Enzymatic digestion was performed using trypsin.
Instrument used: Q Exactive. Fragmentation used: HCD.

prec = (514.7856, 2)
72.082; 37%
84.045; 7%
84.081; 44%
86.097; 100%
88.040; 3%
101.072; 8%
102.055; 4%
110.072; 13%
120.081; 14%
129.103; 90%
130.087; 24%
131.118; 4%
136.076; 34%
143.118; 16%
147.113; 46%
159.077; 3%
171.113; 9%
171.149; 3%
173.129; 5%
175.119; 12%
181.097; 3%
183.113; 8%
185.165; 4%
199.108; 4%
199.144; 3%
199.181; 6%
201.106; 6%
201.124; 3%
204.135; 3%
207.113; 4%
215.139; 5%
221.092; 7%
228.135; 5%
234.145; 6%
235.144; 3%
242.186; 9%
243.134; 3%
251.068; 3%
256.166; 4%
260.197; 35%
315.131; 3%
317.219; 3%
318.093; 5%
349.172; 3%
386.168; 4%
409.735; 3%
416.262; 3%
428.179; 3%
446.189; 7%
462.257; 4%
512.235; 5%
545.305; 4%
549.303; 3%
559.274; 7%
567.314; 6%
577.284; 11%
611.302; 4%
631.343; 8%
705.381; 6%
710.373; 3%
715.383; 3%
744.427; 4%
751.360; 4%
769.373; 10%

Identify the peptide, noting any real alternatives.
[-17.0265]-QVLKDSDLK [99%]

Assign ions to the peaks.
* 72.082 = Imm-V
* 84.045 = a1
* 84.081 = Imm-K-NH3
* 86.097 = Imm-L/I
* 88.040 = Imm-D
* 101.072 = Imm-Q
* 129.103 = y1-H2O
* 130.087 = y1-NH3
* 147.113 = y1
* 183.113 = a2
* 242.186 = y2-H2O
* 260.197 = y2
* 318.093 = internal-DSD
* 409.735 = y7++
* 446.189 = internal-KDSD
* 462.257 = y4
* 549.303 = b5-H2O
* 559.274 = y5-H2O
* 567.314 = b5
* 577.284 = y5
* 705.381 = y6
* 751.360 = b7-H2O
* 769.373 = b7

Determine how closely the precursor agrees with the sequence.
Taking 514.7848 as the calculated m/z, the error equals +1.6 ppm.

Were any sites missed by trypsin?
1 left uncut: after K4.

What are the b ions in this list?
b5 and b7.